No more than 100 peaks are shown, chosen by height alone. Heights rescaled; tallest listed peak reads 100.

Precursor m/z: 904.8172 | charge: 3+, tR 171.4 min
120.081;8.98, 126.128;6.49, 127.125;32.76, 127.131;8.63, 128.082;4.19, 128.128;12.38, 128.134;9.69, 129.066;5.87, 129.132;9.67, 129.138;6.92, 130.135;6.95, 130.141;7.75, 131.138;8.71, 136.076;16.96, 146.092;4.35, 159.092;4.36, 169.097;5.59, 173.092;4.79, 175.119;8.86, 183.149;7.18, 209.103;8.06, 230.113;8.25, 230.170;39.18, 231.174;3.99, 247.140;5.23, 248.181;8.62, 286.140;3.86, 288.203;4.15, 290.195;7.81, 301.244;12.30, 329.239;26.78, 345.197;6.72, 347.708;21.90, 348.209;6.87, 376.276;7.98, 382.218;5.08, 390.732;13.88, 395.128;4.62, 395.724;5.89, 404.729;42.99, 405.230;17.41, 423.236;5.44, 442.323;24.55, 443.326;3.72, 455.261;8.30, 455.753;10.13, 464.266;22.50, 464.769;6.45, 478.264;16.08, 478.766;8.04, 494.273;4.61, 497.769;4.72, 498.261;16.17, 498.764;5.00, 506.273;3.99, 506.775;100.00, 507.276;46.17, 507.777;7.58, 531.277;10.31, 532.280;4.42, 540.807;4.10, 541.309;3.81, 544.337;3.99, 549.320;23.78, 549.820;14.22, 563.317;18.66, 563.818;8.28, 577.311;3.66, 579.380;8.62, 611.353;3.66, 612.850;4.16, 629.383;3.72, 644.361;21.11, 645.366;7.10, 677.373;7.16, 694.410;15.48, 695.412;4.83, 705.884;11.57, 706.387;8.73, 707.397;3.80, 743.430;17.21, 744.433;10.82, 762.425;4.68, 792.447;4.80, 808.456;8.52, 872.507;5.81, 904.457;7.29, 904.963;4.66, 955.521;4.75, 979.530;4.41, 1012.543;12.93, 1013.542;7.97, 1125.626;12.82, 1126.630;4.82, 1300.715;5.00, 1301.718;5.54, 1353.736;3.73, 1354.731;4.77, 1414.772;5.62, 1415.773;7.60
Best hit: (tmt)-VIHDNFGIVEGLM(ox)TTVHAITATQ (probable, 90%)
Formula: C117[13C]4H195N30[15N]O37S
Precursor mass error: +5.2 ppm
Explained intensity: 67%
Cleavage: one end was not made by the enzyme
Order not fixed by the main ion series: M13-Q23
Fragment assignments: 120.081 [imm(F)]; 126.128 [reporter ion]; 127.125 [reporter ion]; 127.131 [reporter ion]; 128.128 [reporter ion]; 128.134 [reporter ion]; 129.066 [y1-H2O]; 129.132 [reporter ion]; 129.138 [reporter ion]; 130.135 [reporter ion]; 130.141 [reporter ion]; 131.138 [reporter ion]; 173.092 [TA internal]; 209.103 [HA internal]; 230.113 [y2-H2O]; 230.170 [intact tag]; 231.174 [intact tag iso1]; 286.140 [VEG internal]; 290.195 [b3++]; 301.244 [a1]; 329.239 [b1]; 347.708 [b4++]; 348.209 [b4++ iso1]; 395.724 [b5-H2O++]; 404.729 [b5++]; 405.230 [b5++ iso1]; 423.236 [HAIT internal]; 442.323 [b2]; 443.326 [b2 iso1]; 478.264 [b6++]; 478.766 [b6++ iso1]; 497.769 [b7-H2O++]; 498.261 [b7-NH3++]; 498.764 [b7-NH3++ iso1]; 506.775 [b7++]; 507.276 [b7++ iso1]; 507.777 [b7++ iso2]; 563.317 [b8++]; 563.818 [b8++ iso1]; 579.380 [b3]; 612.850 [b9++]; 677.373 [b10++]; 694.410 [b4]; 695.412 [b4 iso1]; 705.884 [b11++]; 706.387 [b11++ iso1]; 762.425 [b12++]; 808.456 [b5]; 955.521 [b6]; 1012.543 [b7]; 1013.542 [b7 iso1]; 1125.626 [b8]; 1126.630 [b8 iso1]; 1353.736 [b10]; 1354.731 [b10 iso1]

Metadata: Sample organism: Homo sapiens. Experimental condition: material: lung tissue; clinical group: never-smoker lung adenocarcinoma without EGFR or ALK alteration; extract: tryptic peptides, high-pH reversed-phase fraction, global proteome; fraction: 1. Digested with trypsin. Spectra were acquired by HCD fragmentation; the instrument was Q Exactive.